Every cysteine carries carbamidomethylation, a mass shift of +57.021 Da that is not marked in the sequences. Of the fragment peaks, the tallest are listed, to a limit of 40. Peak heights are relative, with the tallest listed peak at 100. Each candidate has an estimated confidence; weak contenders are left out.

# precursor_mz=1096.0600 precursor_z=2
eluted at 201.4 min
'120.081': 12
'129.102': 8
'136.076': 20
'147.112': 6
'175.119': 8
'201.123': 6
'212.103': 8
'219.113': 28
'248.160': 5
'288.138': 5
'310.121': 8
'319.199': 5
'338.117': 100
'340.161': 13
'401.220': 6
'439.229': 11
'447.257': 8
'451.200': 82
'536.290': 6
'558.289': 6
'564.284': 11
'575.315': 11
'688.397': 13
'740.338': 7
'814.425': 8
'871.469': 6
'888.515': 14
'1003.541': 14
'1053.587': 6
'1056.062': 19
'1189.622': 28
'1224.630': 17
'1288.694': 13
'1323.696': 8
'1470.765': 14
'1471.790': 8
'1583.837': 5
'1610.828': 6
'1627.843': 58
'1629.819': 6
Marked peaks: 147.112 is y1 | 248.160 is y2 | 319.199 is y3 | 447.257 is y4 | 575.315 is y5 | 688.397 is y6 | 888.515 is y8 | 1003.541 is y9 | 1189.622 is y10 | 1288.694 is y11 | 1627.843 is y14 | 814.425 is y14++ | 338.117 is b2 | 451.200 is b3 | 564.284 is b4 | 129.102 is y1-H2O | 558.289 is y5-NH3 | 1610.828 is y14-NH3 | 310.121 is a2 | 536.290 is a4 | 201.123 is int SI | 212.103 is int PN | 340.161 is int PNQ | 439.229 is int PNQV | 740.338 is int PNQVWD | 136.076 is Y immonium
Proposed peptide: [Carbamyl]-YMLLPNQVWDSIIQQATK
Estimated confidence: 99%
Molecular formula: C99H155N25O29S | Share of listed intensity explained: 76%

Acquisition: Organism(s): Homo sapiens. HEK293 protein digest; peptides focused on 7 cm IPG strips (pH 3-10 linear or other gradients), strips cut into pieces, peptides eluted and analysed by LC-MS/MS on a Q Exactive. The sample: run type: fraction series; strain: HEK293; material: cells; dose: 250 µg peptide; fraction: 04. The protein sample was treated with trypsin for digestion. Fragmentation | HCD.